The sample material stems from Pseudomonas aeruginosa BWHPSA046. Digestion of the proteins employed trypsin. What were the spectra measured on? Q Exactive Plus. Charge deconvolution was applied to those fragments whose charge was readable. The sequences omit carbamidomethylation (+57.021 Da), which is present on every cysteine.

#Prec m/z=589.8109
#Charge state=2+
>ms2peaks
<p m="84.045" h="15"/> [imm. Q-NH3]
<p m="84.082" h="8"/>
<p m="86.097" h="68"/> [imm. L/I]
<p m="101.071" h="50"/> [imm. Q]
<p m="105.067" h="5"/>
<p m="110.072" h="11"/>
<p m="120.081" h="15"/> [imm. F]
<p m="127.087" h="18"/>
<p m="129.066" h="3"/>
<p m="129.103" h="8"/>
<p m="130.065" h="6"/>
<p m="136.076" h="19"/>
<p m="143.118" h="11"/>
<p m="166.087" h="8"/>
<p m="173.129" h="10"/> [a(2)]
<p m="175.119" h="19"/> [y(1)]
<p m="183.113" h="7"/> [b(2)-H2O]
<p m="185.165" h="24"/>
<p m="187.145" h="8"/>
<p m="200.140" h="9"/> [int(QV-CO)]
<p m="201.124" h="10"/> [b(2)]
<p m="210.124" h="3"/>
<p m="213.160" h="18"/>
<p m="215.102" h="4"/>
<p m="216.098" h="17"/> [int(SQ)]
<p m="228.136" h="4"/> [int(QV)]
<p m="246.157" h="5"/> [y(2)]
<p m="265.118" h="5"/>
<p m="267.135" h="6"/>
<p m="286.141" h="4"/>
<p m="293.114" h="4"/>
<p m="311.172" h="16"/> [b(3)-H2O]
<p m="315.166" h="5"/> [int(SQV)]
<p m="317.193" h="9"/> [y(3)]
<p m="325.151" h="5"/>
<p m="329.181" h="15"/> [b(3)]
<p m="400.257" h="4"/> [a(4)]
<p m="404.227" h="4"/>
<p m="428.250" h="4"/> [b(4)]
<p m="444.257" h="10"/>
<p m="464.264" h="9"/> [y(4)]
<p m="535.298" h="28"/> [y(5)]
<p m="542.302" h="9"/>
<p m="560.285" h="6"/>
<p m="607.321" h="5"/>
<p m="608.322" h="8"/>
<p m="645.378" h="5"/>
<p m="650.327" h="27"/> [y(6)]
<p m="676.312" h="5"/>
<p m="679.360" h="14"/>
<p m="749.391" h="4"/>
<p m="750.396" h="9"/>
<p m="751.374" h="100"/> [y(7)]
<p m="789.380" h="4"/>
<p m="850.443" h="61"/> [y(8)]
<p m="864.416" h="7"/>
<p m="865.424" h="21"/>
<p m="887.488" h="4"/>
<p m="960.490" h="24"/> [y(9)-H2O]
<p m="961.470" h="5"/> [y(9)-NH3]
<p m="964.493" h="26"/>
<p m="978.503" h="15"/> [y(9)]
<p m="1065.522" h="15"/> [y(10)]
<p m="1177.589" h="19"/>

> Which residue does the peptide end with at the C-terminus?
R, that is, arginine.

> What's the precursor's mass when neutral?
1177.607 Da, i.e. (m/z − 1.00728) × 2.

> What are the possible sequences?
LSQVTDAFAAR - very high, 99%

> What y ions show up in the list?
y1, y2, y3, y4, y5, y6, y7, y8, y9 and y10.

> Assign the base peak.
The ion y(7) gives the peak at m/z 751.374; it corresponds to the last 7 residues (TDAFAAR), charge 1+.

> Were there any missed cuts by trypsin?
The peptide contains none.